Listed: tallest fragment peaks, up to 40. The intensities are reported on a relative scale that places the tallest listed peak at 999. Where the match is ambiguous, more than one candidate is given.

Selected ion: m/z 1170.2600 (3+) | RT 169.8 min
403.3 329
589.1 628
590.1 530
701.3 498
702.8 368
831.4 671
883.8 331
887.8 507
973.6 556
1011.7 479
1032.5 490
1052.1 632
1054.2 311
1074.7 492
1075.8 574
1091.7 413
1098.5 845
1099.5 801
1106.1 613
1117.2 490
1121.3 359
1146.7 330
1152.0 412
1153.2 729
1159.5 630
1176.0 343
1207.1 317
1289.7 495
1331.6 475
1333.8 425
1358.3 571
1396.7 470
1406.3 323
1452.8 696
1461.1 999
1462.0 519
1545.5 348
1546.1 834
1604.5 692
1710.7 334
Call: (+229.16)-GSDVIGAGLVANDWSAFC(+57.02)GLNTTAAELSVVER
How sure: 0.90
Alternative assignments: none
Molecular formula: C149[13C]4H243N40[15N]O51S | Mass error: +2.1 ppm | Explained intensity: 30% | Backbone bonds with an ion: 10 of 31 | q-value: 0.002 | Taxon: Paratrimastix pyriformis | Neutral mass: 3507.758 Da
Peak labels:
403.3 → y(3)
589.1 → y(5)
701.3 → b(5)
831.4 → y(7)
883.8 → y(16)^2
973.6 → y(9)
1054.2 → b(19)^2
1074.7 → y(10)
1098.5 → b(10)
1289.7 → y(12)
1461.1 → y(28)^2 or b(27)^2

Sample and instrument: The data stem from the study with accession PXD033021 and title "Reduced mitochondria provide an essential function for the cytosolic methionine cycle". Organism of origin: Paratrimastix pyriformis. Conditions of this sample: material: cells; tmt channels: differential centrifugation subcellular fractions (LOPIT). The digest was prepared with trypsin. The spectra come from Orbitrap Fusion, and fragmentation was by CID. Fragment m/z values are accurate only to about 0.5.